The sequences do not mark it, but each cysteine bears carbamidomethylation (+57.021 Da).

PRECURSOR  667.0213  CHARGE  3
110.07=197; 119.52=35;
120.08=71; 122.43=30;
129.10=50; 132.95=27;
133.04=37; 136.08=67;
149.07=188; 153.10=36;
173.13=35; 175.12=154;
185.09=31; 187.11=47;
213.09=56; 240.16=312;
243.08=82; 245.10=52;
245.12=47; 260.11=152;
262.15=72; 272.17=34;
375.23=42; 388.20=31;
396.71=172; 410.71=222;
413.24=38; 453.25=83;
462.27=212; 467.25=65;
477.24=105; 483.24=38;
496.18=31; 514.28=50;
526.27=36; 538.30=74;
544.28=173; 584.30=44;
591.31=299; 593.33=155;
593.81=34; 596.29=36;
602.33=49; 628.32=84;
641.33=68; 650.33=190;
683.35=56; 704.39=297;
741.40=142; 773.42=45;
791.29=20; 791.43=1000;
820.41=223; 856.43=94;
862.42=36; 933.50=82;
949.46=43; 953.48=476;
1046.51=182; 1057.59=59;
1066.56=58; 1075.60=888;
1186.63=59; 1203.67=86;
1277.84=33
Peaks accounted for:
110.07 → imm(H)
120.08 → imm(F)
153.10 → b2-H2O+
175.12 → y1+
272.17 → y2+
410.71 → b7++
467.25 → b8++
477.24 → y8++
514.28 → y4+
628.32 → y5+
650.33 → y11-NH3++
683.35 → b6+
741.40 → y6+
820.41 → b7+
856.43 → y7+
933.50 → b8+
953.48 → y8+
1066.56 → y9+
Proposed sequence: LGFHEVHILPDINQNPR
Confidence: very strong
Modified residues: none | Explained intensity: 29% | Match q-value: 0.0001 | Order not shown by the fragments: L1-V6, Q14-N15

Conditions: Derived from Homo sapiens. Experimental condition: material: urine; method: Orbitrap Exploris 480, FAIMS 3 compensation voltages, 180 min gradient. Protein cleavage by trypsin. MS/MS fragmentation: HCD.